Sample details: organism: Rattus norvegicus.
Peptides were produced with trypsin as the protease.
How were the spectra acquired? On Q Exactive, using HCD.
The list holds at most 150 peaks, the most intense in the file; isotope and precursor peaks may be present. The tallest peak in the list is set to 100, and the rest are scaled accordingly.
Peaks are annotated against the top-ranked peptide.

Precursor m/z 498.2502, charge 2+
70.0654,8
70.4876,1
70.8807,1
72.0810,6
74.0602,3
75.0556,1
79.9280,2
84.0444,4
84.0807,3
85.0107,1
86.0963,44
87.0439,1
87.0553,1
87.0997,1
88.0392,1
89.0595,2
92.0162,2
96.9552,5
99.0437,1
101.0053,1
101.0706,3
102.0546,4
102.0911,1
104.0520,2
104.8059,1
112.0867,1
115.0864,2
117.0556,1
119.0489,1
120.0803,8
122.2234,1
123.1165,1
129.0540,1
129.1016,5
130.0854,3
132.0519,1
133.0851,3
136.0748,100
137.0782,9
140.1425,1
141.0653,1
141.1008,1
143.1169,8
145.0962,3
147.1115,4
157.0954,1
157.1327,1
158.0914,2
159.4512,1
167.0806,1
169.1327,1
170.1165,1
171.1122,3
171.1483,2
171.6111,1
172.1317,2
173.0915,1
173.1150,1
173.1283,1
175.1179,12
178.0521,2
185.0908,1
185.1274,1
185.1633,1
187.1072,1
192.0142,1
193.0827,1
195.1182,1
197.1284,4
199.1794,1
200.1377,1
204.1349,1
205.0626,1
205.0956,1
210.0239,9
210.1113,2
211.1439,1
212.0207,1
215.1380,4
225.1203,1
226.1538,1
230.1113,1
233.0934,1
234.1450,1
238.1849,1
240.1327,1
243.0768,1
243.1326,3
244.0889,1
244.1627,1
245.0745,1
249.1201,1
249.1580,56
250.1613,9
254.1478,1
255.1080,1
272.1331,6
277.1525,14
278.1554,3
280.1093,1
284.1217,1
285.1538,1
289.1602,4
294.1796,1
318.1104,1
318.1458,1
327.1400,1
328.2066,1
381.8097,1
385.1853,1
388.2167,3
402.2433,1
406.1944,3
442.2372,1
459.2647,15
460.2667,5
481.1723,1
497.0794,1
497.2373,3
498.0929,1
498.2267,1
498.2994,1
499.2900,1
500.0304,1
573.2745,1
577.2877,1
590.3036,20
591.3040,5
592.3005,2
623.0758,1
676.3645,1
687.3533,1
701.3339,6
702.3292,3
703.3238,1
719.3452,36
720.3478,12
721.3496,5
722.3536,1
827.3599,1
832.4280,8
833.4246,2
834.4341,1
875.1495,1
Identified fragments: 175.1179 = y(1), 289.1602 = y(2), 402.2433 = y(3), 459.2647 = y(4), 590.3036 = y(5), 719.3452 = y(6), 832.4280 = y(7), 277.1525 = b(2), 406.1944 = b(3), 158.0914 = y(1)-NH3, 272.1331 = y(2)-NH3, 442.2372 = y(4)-NH3, 573.2745 = y(5)-NH3, 701.3339 = y(6)-H2O, 249.1580 = a(2), 143.1169 = internal GI-CO, 171.1122 = internal GI, 215.1380 = internal LE-CO, 225.1203 = internal LE-H2O, 243.1326 = internal LE, 285.1538 = internal GIN, 318.1104 = internal EMG, 84.0444 = E-H2O immonium, 86.0963 = L/I immonium, 87.0553 = N immonium, 102.0546 = E immonium, 104.0520 = M immonium, 112.0867 = R-NH3 immonium, 136.0748 = Y immonium, 87.0997 = L/I immonium isotope, 137.0782 = Y immonium isotope, 250.1613 = a(2) isotope, 278.1554 = b(2) isotope, 460.2667 = y(4) isotope, 591.3040 = y(5) isotope, 720.3478 = y(6) isotope, 721.3496 = y(6) 2nd isotope, 722.3536 = y(6) 3rd isotope, 833.4246 = y(7) isotope, 834.4341 = y(7) 2nd isotope
Suggested sequence: YLEMGINR
Match confidence: 99%
Other candidates: none
Monoisotopic mass: 994.4906 Da; Precursor mass error: -4.8 ppm; Intensity explained: 73%; Bond coverage: 7 of 7; Neutral mass: 994.486 Da